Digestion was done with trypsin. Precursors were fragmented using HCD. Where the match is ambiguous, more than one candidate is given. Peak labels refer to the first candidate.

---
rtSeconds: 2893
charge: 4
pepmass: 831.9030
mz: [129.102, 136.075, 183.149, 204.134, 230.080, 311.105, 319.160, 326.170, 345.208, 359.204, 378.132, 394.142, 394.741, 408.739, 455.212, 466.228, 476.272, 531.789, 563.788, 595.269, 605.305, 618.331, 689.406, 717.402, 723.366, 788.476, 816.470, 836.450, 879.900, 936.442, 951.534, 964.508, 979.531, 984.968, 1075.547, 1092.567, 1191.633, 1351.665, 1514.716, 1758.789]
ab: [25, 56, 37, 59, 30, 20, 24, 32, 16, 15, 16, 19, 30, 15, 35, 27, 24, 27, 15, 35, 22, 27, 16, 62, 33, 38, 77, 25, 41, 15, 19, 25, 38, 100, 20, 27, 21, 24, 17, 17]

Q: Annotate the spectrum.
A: 204.134 (y2 +GK); 319.160 (y3 +D); 466.228 (y4 +F); 595.269 (y5 +E); 723.366 (y6 +K); 836.450 (y7 +L); 964.508 (y8 +Q); 1092.567 (y9 +Q); 1191.633 (y10 +V); 1351.665 (y11 +C(cam)); 1514.716 (y12 +Y); 1758.789 (y14 +DE); 879.900 (y14 2+); 936.442 (y15 2+ +I); 984.968 (y16 2+ +P); 618.331 (b5); 717.402 (b6 +V); 359.204 (b6 2+); 816.470 (b7 +V); 408.739 (b7 2+); 979.531 (b8 +Y); 563.788 (b9 2+ +M(ox)); 129.102 (y1-H2O); 1075.547 (y9-NH3); 605.305 (b10-H2O 2+); 689.406 (a6); 788.476 (a7); 951.534 (a8); 311.105 (YM(ox) internal); 326.170 (PID internal); 378.132 (M(ox)TE internal); 455.212 (EPID internal); 136.075 (immonium Y)

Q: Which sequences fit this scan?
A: {"KRGFEVVYM(ox)TEPIDEYC(cam)VQQLKEFDGK": "confident, 99%"}

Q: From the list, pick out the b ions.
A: b5, b6, b7, b8 and b9.

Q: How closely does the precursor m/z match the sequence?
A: The mass error is -0.4 ppm, as the calculated m/z is 831.9033.

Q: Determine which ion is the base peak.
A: mz=984.968; ion=y16 2+; description=the last 16 residues (PIDEYCVQQLKEFDGK), charge 2+